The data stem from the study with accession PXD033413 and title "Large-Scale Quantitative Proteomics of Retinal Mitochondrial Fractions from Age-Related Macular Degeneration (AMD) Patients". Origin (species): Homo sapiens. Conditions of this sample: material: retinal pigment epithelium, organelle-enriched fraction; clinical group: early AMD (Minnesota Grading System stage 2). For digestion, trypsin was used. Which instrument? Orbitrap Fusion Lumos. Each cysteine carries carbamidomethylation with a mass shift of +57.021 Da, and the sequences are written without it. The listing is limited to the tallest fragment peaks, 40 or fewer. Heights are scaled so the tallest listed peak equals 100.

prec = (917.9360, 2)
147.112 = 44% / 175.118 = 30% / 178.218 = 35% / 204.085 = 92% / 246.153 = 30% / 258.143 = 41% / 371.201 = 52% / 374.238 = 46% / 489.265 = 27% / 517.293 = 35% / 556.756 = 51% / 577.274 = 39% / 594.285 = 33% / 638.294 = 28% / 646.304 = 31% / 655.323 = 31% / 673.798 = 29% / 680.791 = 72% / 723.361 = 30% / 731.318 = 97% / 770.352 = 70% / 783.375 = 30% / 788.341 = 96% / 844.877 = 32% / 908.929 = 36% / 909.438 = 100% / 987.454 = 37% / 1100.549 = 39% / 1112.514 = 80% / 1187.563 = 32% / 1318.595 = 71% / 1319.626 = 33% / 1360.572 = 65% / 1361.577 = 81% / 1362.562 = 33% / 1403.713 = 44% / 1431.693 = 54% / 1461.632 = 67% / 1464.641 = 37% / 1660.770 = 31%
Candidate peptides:
#1 RVDFHDVQDYADNIK: confident, 99%
Modified residues: none | Elemental formula: C80H119N23O27 | Monoisotopic mass: 1833.8646 Da | Precursor error: -3.9 ppm | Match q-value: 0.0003 | Organism: Homo sapiens | Precursor neutral mass: 1833.857 Da | Order not fixed by the main ion series: R1-D3, F4-H5, V7-D9
Peak assignments: y1 147.112, b3 371.201, y3 374.238, y4 489.265, b9²⁺ 556.756, b10²⁺ 638.294, b5 655.323, b11²⁺ 673.798, y6 723.361, b12²⁺ 731.318, b6 770.352, b13²⁺ 788.341, b14²⁺ 844.877, p-H2O²⁺ 908.929, b9 1112.514, b12 1461.632